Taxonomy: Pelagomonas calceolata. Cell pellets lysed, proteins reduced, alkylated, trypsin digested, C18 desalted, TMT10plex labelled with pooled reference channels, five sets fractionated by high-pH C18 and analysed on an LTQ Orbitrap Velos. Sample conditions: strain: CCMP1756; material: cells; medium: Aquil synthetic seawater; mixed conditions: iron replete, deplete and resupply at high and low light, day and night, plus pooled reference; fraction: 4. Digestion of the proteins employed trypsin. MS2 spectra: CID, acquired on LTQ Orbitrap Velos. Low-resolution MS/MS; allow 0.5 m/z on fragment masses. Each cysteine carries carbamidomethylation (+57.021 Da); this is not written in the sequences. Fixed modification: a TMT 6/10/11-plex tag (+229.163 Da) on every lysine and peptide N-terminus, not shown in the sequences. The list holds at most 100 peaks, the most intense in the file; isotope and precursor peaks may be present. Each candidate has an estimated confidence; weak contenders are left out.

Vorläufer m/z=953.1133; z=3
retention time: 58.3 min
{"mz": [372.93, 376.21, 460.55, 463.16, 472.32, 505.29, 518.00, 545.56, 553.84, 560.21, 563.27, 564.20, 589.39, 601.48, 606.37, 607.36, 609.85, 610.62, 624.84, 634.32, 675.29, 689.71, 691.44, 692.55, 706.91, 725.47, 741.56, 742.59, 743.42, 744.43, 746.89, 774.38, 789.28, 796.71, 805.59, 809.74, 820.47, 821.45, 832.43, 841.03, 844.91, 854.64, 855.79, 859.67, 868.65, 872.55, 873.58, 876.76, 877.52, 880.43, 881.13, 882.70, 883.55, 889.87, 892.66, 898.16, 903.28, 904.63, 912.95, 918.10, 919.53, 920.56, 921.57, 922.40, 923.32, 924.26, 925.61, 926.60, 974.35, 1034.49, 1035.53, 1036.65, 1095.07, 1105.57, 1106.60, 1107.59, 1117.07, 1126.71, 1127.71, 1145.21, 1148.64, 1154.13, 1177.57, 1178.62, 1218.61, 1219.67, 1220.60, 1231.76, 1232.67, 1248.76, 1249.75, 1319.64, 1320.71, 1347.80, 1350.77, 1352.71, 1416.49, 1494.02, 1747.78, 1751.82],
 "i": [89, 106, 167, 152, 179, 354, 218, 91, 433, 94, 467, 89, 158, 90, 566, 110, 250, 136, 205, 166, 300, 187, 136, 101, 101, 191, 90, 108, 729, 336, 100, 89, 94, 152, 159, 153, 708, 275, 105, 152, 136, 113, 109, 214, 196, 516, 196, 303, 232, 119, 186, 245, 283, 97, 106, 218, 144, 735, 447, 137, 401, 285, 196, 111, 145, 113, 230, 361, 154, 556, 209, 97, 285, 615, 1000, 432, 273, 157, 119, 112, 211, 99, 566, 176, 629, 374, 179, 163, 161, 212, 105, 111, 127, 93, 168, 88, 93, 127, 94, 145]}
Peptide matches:
* MSDAGEVDALM[Oxidation]DEAAYAEHTKE 0.99
Modified residues: oxidation on M11
Molecular formula: C114[13C]8H191N27[15N]2O45S2
Monoisotopic mass: 2856.3199 Da
From protein: Glycine cleavage system H protein (PECAL_3P17260, A0A8J2SRS1)
Taxon: Pelagomonas calceolata
Measured neutral mass: 2856.318 Da
Order taken from the database: M1-D3, E6-V7, D12-E13, K21-E22
Fragment assignments:
472.32: y6++
505.29: y2+
553.84: y7++
563.27: b3+
564.20: b3+ M+1
589.39: y3-NH3+ or y8++
606.37: y3+
607.36: y3+ M+1
624.84: y9++
634.32: b4+
691.44: b5+
725.47: y4-H2O+
743.42: y4+
744.43: y4+ M+1
746.89: y11++
805.59: b13++
820.47: y12++ or b6+
841.03: b14++
872.55: y5+
873.58: y5+ M+1
876.76: b15++ or y13++
919.53: b7+
920.56: b7+ M+1
1034.49: b8+
1035.53: b8+ M+1
1105.57: b9+
1106.60: y7+
1107.59: y7+ M+1
1126.71: b19++
1177.57: y8+
1178.62: y8+ M+1
1218.61: b10+
1219.67: b10+ M+1
1248.76: y9+
1249.75: y9+ M+1
1751.82: b15+